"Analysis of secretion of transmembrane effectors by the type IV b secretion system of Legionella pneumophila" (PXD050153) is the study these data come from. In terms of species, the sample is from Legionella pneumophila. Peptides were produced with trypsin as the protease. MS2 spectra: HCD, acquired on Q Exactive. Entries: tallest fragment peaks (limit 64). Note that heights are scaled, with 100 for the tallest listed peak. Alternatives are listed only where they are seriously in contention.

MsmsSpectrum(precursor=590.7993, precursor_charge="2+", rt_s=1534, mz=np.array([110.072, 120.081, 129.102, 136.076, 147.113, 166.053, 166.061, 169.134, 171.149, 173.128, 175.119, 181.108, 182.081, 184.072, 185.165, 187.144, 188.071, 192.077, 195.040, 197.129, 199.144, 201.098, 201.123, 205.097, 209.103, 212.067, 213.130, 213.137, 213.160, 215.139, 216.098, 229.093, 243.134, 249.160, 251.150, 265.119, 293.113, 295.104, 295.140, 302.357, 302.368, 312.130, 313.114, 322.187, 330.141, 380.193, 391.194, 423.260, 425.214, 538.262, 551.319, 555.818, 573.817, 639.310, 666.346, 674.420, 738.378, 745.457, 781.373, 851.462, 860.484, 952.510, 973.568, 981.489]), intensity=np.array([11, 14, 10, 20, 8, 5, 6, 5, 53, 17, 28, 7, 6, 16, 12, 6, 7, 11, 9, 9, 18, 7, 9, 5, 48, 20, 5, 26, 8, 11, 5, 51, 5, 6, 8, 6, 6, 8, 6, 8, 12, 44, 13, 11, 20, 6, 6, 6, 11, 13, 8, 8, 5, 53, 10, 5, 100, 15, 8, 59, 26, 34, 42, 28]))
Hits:
* NNTIVTFTDR (0.90)
Modifications: none
Chemical formula: C50H81N15O18
Calculated mass: 1179.5884 Da
Intensity explained: 52%
From protein: Small ribosomal subunit protein uS11 (rpsK, Q5ZYM0)
Order taken from the database: T8-D9
Annotated peaks: 175.119: y1, 391.194: y3, 538.262: y4, 639.310: y5, 738.378: y6, 851.462: y7, 952.510: y8, 229.093: b2, 330.141: b3, 212.067: b2-NH3, 312.130: b3-H2O, 313.114: b3-NH3, 425.214: b4-H2O, 201.098: a2, 173.128: internal VT-CO, 185.165: internal IV-CO, 187.144: internal TI-CO, 197.129: internal TI-H2O, 201.123: internal VT, 213.160: internal IV, 215.139: internal TI, 216.098: internal NT, 120.081: imm F